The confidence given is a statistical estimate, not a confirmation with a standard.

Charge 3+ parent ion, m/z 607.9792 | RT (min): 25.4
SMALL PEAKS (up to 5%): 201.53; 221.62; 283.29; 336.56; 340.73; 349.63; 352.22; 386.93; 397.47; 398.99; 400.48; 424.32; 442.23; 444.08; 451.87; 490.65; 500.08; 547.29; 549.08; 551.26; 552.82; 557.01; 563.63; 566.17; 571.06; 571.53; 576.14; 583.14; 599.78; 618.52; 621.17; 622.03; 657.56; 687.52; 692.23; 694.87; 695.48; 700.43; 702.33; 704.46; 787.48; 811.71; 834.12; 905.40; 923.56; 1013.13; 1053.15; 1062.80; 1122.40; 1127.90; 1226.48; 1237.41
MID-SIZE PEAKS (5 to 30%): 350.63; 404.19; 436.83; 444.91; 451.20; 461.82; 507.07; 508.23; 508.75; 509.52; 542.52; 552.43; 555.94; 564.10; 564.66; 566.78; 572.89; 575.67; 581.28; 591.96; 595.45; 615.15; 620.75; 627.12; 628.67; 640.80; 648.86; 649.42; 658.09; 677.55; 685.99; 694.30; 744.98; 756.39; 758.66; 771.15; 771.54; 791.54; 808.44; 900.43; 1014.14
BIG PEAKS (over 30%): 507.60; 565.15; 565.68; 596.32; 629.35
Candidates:
- [+304.2071]-HEEAENNEGGK[+304.2071] [high]
PTMs: a TMTpro tag on the N-terminus and a TMTpro tag on K11
Chemical formula: C63[13C]14H122N18[15N]4O28
Theoretical neutral mass: 1820.9150 Da
Share of listed intensity explained: 42%
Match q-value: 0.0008
From protein: Solute carrier family 12 member 5 (Slc12a5, Q91V14)
Position in protein: 101-111
Precursor neutral mass: 1820.916 Da
Residues whose order the peaks leave open: H1-E3
Peaks accounted for: b8^2 at 629.35, y3 at 565.68, b6^2 at 507.60, b5 at 900.43, y4 at 694.30, y1 at 451.20, b7-H2O^2 at 555.94, b4 at 771.54, b9^2 at 658.09, y6^2 at 461.82, y2 at 508.23, b8-NH3^2 or b8-H2O^2 at 620.75, b3^2 at 350.63, b7^2 at 564.66, y5 at 808.44, y8 at 1122.40, y3-H2O at 547.29

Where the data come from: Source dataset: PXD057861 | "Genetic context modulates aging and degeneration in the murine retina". The analysed material came from Mus musculus. Sample details: material: retina; mixed conditions: nine mouse strains at 4, 12 and 18 months, both sexes, plus pooled carrier channel. Peptides were generated by digestion with trypsin. How were the spectra acquired? On Orbitrap Eclipse, using CID. Fragment tolerance: 0.5 m/z.